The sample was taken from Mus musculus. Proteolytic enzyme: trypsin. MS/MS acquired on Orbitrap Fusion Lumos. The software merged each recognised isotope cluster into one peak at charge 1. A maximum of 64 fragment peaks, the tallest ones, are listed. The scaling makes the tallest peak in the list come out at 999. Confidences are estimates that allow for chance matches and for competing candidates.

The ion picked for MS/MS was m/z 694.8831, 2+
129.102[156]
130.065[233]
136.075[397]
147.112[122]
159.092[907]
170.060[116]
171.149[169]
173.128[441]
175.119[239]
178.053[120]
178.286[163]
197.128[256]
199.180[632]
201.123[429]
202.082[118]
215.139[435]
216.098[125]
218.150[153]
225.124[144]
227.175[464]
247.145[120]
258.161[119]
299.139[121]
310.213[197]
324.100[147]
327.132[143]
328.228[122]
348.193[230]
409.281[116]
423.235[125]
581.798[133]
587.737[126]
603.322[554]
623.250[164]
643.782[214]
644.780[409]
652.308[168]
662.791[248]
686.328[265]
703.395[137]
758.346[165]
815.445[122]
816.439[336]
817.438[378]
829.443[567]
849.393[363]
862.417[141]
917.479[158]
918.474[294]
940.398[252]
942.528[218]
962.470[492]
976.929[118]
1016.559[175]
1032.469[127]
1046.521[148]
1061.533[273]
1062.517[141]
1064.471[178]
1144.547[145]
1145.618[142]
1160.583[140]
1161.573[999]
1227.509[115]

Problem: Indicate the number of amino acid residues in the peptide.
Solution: 11 residues in total.

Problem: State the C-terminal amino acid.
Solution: Lysine [K].

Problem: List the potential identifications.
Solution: LLTVLYHESWK
ID confidence: secure

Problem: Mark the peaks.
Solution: 159.092 -> imm(W); 199.180 -> a2; 962.470 -> y7; 227.175 -> b2; 136.075 -> imm(Y); 849.393 -> y6; 1061.533 -> y8; 686.328 -> y5; 310.213 -> b3-H2O; 129.102 -> y1-H2O; 581.798 -> y9++; 147.112 -> y1; 328.228 -> b3; 409.281 -> b4-H2O

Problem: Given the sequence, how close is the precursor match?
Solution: The computed m/z is 694.8823; the error is therefore +1.2 ppm.